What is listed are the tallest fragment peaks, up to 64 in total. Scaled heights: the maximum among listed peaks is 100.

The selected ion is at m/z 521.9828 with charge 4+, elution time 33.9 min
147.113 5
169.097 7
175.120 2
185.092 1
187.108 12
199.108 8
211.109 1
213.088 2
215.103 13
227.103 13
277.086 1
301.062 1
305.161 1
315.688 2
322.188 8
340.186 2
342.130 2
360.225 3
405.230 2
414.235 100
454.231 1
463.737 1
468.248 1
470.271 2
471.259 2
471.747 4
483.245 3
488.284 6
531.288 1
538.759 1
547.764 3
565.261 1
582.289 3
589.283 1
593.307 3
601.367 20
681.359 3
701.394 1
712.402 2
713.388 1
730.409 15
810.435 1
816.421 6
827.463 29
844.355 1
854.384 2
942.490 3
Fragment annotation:
175.120 y1
315.688 y5++
483.245 y8++
547.764 y9++
844.355 b8
538.759 y9-H2O++
Candidate: NFHDTTGAM[Oxidation]EGYDAVERR
Conf.: 0.90
Next best: none
Mods: oxidation on M9
Chemical formula: C86H129N27O32S
Calculated mass: 2083.9018 Da
Bonds covered: 5 of 17
From protein: Microtubule-associated protein EB1 (Esi_0107_0056, D7FHD5)
Residues: 112-129
Taxon: Ectocarpus siliculosus
Order not fixed by the main ion series: N1-A8, G11-D13, A14-R17

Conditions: Material from Ectocarpus siliculosus was analysed. Sample conditions: strain: Ec32; material: histones from isolated nuclei; extract: acid-extracted histones, SDS-PAGE gel band, protease digest. Protease used: trypsin. Instrument: Q Exactive HF-X (fragmentation by HCD).